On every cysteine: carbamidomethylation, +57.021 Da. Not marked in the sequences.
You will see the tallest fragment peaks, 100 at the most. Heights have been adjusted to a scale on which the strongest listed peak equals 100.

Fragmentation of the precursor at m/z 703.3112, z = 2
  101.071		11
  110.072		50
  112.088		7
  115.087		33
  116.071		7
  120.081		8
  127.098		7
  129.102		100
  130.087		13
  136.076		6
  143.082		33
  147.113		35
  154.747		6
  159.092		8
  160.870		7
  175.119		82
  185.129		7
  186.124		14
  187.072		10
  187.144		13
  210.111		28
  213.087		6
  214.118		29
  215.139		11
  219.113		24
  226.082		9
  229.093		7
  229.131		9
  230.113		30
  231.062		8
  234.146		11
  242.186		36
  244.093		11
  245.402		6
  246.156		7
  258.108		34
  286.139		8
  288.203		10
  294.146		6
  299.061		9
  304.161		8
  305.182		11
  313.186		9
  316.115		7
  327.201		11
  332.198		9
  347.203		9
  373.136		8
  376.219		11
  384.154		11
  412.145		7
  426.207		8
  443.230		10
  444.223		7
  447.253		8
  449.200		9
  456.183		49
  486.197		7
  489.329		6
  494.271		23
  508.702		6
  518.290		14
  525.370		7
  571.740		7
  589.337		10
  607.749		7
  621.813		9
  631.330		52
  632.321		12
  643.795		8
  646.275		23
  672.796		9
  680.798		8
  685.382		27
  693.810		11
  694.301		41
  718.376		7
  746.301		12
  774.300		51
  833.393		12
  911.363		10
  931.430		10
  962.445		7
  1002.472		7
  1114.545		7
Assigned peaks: y1-18 at 129.102, prec-18^2 at 694.301, y1 at 147.113, b3 at 258.108, a2 at 115.087, b2 at 143.082, a3 at 230.113, int(AAA) at 214.118, y6 at 518.290, y1-17 at 130.087, y9 at 833.393, y2 at 234.146, y4 at 376.219, y3 at 305.182, y7 at 589.337, y5 at 447.253, b4 at 373.136, y10 at 962.445, y8 at 718.376, int(DAE) at 316.115
Suggested sequence: AADDAEDEAAAAASK, 0.99
Molecular formula: C55H88N16O27; Calculated monoisotopic mass: 1404.6005 Da; Mass error: +5.2 ppm; Share of listed intensity explained: 33%; Cleavages seen: 13 of 14; Source protein: Polarity defective-5 (pod-5, Q1K7Q6); Residues: 656-670; Protein's organism: Neurospora crassa

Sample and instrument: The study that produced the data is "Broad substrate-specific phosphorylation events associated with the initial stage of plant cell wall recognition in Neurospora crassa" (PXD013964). Organism: Neurospora crassa. Sample conditions: strain: FGSC 2489; genotype: wild type; medium: Vogel's salts, pre-grown on 2% sucrose; treatment: D-galacturonic acid + L-rhamnose; dose: 1 mM each; time: 2 minute. Digestion: trypsin. The measurements were made on Q Exactive.